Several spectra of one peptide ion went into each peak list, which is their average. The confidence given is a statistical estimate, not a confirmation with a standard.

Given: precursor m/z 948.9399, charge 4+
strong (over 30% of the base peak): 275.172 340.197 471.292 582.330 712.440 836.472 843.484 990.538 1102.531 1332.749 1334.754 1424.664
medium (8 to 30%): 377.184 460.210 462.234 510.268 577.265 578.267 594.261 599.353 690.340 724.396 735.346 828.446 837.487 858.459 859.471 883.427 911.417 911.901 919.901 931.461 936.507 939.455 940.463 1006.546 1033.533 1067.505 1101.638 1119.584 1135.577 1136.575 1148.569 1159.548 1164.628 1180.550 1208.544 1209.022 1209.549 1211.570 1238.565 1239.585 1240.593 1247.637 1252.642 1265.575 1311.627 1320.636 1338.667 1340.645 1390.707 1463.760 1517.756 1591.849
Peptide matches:
  YSM(+15.99)PVPM(+15.99)MNIIN(+0.98)GGEHADNNVDIQEFMIQPVGAK	30%
  YSMPVPM(+15.99)M(+15.99)NIINGGEHADN(+0.98)NVDIQEFMIQPVGAK	10%
  YSM(+15.99)PVPMM(+15.99)NIINGGEHADN(+0.98)NVDIQEFMIQPVGAK	5%
  YSMPVPMM(+15.99)NIINGGEHADN(+0.98)NVDIQEFM(+15.99)IQPVGAK	5%
Annotated peaks under the best match:
275.172  y(3)
471.292  y(5)
582.330  y(6)-NH3
594.261  b(5)
599.353  y(6)
712.440  y(7)
843.484  y(8)
990.538  y(9)
1102.531  y(10)-NH3
1119.584  y(10)
1247.637  y(11)
1424.664  b(12)

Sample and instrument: The analysed material came from Escherichia coli. Fragmentation | HCD.